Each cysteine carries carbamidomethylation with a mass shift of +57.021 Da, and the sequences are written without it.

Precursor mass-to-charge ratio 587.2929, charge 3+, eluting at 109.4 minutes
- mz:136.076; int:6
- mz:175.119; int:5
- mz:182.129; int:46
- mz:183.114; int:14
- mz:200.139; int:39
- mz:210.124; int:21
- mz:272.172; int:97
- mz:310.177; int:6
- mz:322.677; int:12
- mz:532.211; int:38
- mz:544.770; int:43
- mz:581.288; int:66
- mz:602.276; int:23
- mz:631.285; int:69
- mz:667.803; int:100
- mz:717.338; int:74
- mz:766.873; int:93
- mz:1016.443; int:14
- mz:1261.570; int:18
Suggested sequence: QVVVMDLSEDRSEPR, 99%
Mods: none; Elemental formula: C72H122N22O27S; Calculated mass: 1758.8570 Da; Precursor mass error: -0.1 ppm; Share of listed intensity explained: 71%; Cleavages seen: 7 of 14; Protein's organism: Pseudomonas putida; Measured neutral mass: 1758.857 Da
Explained peaks: 175.119 -> y1, 200.139 -> a2, 210.124 -> b2-H2O, 272.172 -> y2, 310.177 -> b3-NH3, 322.677 -> y5(2+), 544.770 -> y9(2+), 581.288 -> prec-H2O(3+), 667.803 -> y11(2+), 717.338 -> y12(2+), 766.873 -> y13(2+)

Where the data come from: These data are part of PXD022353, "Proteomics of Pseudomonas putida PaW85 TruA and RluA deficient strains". Source species: Pseudomonas putida KT2440. Proteolytic enzyme: trypsin. Spectra from LTQ Orbitrap XL.